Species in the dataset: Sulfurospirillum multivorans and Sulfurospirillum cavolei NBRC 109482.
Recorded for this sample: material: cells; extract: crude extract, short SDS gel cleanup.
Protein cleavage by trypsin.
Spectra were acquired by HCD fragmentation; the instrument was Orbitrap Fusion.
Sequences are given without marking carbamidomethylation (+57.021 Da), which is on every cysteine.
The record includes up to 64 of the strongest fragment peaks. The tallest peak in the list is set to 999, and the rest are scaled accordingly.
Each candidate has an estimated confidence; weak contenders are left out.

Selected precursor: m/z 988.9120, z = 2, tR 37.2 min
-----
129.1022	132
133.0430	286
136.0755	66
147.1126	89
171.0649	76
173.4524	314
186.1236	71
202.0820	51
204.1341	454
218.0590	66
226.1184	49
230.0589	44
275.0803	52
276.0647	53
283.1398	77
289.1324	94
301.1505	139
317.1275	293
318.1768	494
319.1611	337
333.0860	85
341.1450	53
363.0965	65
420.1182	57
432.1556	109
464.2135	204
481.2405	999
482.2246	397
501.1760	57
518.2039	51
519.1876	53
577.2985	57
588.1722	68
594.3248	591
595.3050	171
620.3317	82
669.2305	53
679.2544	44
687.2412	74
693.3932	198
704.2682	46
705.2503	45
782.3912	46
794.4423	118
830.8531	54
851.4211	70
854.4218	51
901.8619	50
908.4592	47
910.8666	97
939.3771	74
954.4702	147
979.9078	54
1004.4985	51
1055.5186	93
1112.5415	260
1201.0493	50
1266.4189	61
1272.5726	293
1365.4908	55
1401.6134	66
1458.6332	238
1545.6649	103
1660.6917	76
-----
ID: VGCN[Deamidated]SGECGTCTVIYNGK
Estimated confidence: 99%
Calculated mass: 1975.8074 Da
Explained intensity: 75%
Bonds covered: 17 of 17
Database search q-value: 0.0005
Protein match: Aldehyde oxidoreductase (SMUL_2101, A0AA86AMD8)
Position in protein: 38-55
Organism: Sulfurospirillum multivorans
Residues the ladder does not order: none
Annotated peaks: 147.11 (y1), 204.13 (y2), 318.18 (y3), 481.24 (y4), 594.32 (y5), 693.39 (y6), 794.44 (y7), 954.47 (y8), 1055.52 (y9), 1112.54 (y10), 1272.57 (y11), 1401.61 (y12), 1458.63 (y13), 1545.66 (y14), 1660.69 (y15), 830.85 (y15²⁺), 910.87 (y16²⁺), 939.38 (y17²⁺), 317.13 (b3), 432.16 (b4), 519.19 (b5), 705.25 (b7), 186.12 (y2-H2O), 301.15 (y3-NH3), 464.21 (y4-NH3), 577.30 (y5-NH3), 901.86 (y16-H2O²⁺), 501.18 (b5-H2O), 687.24 (b7-H2O), 1266.42 (b12-H2O), 1365.49 (b13-H2O), 129.10 (a2), 289.13 (a3), 979.91 (p-H2O²⁺), 218.06 (int(GC)), 276.06 (int(CN[Deamidated])), 333.09 (int(GCN[Deamidated])), 363.10 (int(CN[Deamidated]S)), 420.12 (int(GCN[Deamidated]S)), 133.04 (C(cam) immonium), 136.08 (Y immonium)